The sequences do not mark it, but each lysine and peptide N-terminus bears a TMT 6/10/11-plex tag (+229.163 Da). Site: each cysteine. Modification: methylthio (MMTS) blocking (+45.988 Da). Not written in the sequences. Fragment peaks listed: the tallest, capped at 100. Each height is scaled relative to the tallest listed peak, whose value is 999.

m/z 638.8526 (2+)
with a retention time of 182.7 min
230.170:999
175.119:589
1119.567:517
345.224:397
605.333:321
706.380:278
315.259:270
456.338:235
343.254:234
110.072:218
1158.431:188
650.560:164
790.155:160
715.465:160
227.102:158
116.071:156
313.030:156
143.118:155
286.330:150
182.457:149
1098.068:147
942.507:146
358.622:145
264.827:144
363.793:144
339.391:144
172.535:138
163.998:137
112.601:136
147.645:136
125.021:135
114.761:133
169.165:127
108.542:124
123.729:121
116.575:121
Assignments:
| m/z | ion |
|---|---|
| 175.12 | y1 |
| 345.22 | y3 |
| 343.25 | b1 |
| 456.34 | b2 |
| 605.33 | b3 |
| 706.38 | b4 |
| 315.26 | a1 |
| 230.17 | tag ion |
Candidates, best first: {"ILCTPEGIR": "98%"}
Modifications: only the fixed ones
Precursor mass error: +1.9 ppm
Cleavages seen: 6 of 8
Species: Oryctolagus cuniculus
Neutral mass: 1275.691 Da
Residues the ladder does not order: P5-E6, G7-I8

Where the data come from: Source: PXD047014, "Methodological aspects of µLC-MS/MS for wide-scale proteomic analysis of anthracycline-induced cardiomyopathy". Sample species: Oryctolagus cuniculus. Experimental condition: strain: New Zealand White; material: left ventricular myocardium; tmt channels: daunorubicin-treated and saline control, 3 animals each. The proteins were cleaved with trypsin. Spectra were recorded on Q Exactive using HCD fragmentation.